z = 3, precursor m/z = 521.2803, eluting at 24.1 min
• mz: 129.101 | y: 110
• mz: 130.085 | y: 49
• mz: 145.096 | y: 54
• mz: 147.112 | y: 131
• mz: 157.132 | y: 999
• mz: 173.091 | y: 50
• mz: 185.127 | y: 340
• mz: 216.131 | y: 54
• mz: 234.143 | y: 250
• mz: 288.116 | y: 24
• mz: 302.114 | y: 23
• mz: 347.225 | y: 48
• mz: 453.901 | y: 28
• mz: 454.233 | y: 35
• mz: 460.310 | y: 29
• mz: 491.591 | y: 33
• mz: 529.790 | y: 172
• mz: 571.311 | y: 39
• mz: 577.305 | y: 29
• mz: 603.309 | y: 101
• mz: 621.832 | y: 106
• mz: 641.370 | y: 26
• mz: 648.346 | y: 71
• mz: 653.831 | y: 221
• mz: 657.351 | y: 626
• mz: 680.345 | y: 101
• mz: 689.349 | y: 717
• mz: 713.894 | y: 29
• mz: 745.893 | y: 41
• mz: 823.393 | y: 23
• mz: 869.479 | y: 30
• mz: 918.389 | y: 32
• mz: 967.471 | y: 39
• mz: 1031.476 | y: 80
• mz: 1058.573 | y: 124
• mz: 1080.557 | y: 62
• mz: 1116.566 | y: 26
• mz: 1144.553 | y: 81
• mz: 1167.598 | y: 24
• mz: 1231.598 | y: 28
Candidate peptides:
#1 ALATM(ox)PSREELLSK	almost certain
Modifications: oxidation on M5; Formula: C66H116N18O23S; Monoisotopic mass: 1560.8181 Da; Explained intensity: 86%; Cleavages seen: 9 of 13; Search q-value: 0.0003
Ions assigned: [(129.101, "y1-H2O"), (130.085, "y1-NH3"), (145.096, "int(AT-CO)"), (147.112, "y1"), (157.132, "a2"), (173.091, "int(AT)"), (185.127, "b2"), (216.131, "y2-H2O"), (234.143, "y2"), (347.225, "y3"), (460.310, "y4"), (529.790, "y9++"), (571.311, "y10-CH4SO++"), (603.309, "y10++"), (621.832, "y11-CH4SO++"), (653.831, "y11++"), (657.351, "y12-CH4SO++"), (680.345, "y12-H2O++"), (689.349, "y12++"), (713.894, "y13-CH4SO++"), (745.893, "y13++"), (1058.573, "y9")]

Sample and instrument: Protease: trypsin. Recorded with HCD fragmentation (instrument: Orbitrap Exploris 480).